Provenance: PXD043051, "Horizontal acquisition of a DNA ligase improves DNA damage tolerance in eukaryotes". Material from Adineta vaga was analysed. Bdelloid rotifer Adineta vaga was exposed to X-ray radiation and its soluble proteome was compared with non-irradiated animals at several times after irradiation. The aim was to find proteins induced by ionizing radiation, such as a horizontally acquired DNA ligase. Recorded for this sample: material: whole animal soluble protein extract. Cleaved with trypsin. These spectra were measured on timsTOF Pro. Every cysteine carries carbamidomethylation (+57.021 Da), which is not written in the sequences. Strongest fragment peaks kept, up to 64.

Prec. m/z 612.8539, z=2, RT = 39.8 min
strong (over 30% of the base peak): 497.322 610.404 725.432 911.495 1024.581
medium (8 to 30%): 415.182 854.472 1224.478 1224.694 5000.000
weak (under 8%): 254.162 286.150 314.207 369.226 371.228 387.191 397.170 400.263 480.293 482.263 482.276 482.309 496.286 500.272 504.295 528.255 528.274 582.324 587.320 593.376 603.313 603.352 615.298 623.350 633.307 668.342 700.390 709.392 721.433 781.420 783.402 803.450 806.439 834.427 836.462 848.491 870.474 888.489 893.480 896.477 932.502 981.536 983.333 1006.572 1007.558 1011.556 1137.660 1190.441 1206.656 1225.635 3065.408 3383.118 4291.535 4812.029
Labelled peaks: 400.263 -> y3 | 497.322 -> y4 | 610.404 -> y5 | 725.432 -> y6 | 854.472 -> y7 | 911.495 -> y8 | 1024.581 -> y9 | 314.207 -> b3 | 371.228 -> b4 | 500.272 -> b5 | 615.298 -> b6 | 981.536 -> b9 | 480.293 -> y4-NH3 | 593.376 -> y5-NH3 | 836.462 -> y7-H2O | 893.480 -> y8-H2O | 1006.572 -> y9-H2O | 1007.558 -> y9-NH3 | 482.263 -> b5-H2O | 1224.694 -> precursor | 254.162 -> PR internal | 415.182 -> IGED internal
Call: TVIGEDIPRPK (confidence 0.70)
Precursor neutral mass: 1223.693 Da